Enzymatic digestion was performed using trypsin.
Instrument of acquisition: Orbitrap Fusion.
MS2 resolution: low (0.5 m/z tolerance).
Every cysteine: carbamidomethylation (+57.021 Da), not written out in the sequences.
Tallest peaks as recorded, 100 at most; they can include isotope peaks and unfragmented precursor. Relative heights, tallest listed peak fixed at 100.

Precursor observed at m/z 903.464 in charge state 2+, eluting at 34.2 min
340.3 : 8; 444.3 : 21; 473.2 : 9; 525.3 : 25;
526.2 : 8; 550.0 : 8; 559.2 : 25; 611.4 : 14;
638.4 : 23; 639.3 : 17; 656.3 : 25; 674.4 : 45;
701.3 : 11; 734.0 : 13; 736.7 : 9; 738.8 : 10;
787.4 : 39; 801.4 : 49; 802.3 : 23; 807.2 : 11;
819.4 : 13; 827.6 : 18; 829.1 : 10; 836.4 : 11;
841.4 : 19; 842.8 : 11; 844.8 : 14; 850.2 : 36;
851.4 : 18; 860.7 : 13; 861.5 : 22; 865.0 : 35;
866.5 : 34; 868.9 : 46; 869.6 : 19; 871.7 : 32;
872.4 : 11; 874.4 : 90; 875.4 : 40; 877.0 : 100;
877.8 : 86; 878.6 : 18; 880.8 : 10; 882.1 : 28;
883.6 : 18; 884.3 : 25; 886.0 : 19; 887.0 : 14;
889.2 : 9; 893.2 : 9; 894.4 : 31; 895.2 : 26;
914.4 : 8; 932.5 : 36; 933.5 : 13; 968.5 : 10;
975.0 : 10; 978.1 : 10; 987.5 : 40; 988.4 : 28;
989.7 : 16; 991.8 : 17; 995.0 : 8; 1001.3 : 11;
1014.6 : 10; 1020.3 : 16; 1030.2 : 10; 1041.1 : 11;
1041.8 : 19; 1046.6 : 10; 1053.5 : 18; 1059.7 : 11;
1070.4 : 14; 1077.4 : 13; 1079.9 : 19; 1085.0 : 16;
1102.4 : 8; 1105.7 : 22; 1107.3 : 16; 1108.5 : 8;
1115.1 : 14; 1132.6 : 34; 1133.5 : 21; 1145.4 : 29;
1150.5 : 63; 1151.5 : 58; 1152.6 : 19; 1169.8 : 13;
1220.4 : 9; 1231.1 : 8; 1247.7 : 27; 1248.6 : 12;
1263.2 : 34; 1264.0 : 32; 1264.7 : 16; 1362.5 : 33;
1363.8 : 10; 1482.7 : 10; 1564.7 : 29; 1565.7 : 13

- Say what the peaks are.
  444.3 y4, 559.2 y5 +D, 674.4 y6 +D, 787.4 y7 +L, 874.4 y8 +S, 987.5 y9 +L, 1150.5 y10 +Y, 656.3 b6, 819.4 b7 +Y, 932.5 b8 +L, 1132.6 b10 +SL, 1247.7 b11 +D, 1362.5 b12 +D, 525.3 b5-H2O, 638.4 b6-H2O, 801.4 b7-H2O, 914.4 b8-H2O, 894.4 p-H2O++, 875.4 y8 13C, 933.5 b8 13C, 988.4 y9 13C, 1133.5 b10 13C, 1151.5 y10 13C, 1248.6 b11 13C

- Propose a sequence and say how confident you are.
  EIDGQIYLSLDDPSLK
Posterior probability: 99%